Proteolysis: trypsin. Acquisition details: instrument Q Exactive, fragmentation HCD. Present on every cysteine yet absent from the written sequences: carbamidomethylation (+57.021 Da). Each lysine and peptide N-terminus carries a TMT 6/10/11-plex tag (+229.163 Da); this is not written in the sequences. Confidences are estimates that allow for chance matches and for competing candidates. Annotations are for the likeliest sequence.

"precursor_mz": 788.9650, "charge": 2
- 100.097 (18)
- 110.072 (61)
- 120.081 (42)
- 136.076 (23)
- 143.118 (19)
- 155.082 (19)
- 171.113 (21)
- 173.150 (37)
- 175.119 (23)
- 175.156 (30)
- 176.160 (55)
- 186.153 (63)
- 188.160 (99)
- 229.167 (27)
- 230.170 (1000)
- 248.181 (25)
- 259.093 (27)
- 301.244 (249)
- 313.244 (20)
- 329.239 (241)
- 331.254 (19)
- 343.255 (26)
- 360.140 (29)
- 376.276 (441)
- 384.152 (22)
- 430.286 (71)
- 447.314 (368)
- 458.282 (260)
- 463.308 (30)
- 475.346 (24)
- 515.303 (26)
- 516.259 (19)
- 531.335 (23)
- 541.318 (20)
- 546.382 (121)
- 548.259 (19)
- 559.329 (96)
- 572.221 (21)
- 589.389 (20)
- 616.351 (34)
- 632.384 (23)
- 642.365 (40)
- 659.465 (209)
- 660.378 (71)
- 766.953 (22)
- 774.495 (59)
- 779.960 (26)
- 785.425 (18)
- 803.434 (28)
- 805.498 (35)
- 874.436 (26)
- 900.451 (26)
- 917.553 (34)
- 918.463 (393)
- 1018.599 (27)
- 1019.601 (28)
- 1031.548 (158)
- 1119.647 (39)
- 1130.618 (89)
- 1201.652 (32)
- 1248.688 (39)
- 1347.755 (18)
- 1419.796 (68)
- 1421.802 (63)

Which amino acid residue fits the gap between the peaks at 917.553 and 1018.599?
The separation is 101.046, consistent with threonine (T) at residue mass 101.048.

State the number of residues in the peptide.
10 residues.

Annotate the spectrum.
y1 = 376.276 | y2 = 447.314 | y3 = 546.382 | y4 = 659.465 | y5 = 774.495 | y6 = 917.553 | y7 = 1018.599 | y8 = 1119.647 | y9 = 1248.688 | b1 = 329.239 | b2 = 458.282 | b3 = 559.329 | b4 = 660.378 | b5 = 803.434 | b6 = 918.463 | b7 = 1031.548 | b8 = 1130.618 | b9 = 1201.652 | b3-H2O = 541.318 | b4-H2O = 642.365 | b5-H2O = 785.425 | b6-H2O = 900.451 | a1 = 301.244 | a2 = 430.286 | a3 = 531.335 | a4 = 632.384 | precursor-H2O²⁺ = 779.960 | int. VA-CO = 143.118 | int. VA = 171.113 | int. E(me)D = 259.093 | int. TE(me)D = 360.140 | cleaved tag = 230.170 | y7 M+1 = 1019.601

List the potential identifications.
- VETTE(me)DLVAK (0.90)

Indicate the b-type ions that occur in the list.
b1, b2, b3, b4, b5, b6, b7, b8 and b9.